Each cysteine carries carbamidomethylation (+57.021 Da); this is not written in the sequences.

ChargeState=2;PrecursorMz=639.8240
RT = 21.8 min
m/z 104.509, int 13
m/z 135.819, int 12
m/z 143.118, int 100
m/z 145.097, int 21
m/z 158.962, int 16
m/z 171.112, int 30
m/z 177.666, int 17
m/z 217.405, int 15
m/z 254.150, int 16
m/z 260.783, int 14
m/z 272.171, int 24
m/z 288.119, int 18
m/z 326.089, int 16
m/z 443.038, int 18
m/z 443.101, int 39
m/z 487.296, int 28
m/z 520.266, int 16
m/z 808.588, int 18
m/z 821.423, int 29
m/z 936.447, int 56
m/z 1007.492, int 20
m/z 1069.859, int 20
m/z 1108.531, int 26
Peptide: AVTADGNYSKPR (probable, 90%)
Modified residues: none
Formula: C54H87N17O19
Precursor mass error: -2.3 ppm
Bond coverage: 5 of 11
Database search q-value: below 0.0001
Protein: Uncharacterized protein (HMPREF9195_01049, A0AA87TF90)
Observed mass: 1277.633 Da
Identified fragments: 143.12 (a2), 171.11 (b2), 254.15 (b3-H2O), 272.17 (y2), 288.12 (internal TAD), 487.30 (y4), 821.42 (y7), 936.45 (y8), 1108.53 (y10)

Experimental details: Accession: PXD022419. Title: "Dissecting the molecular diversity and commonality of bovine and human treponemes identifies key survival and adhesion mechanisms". Sample details: material: cell pellet. The digest was prepared with trypsin. The experiment used Q Exactive as its mass spectrometer.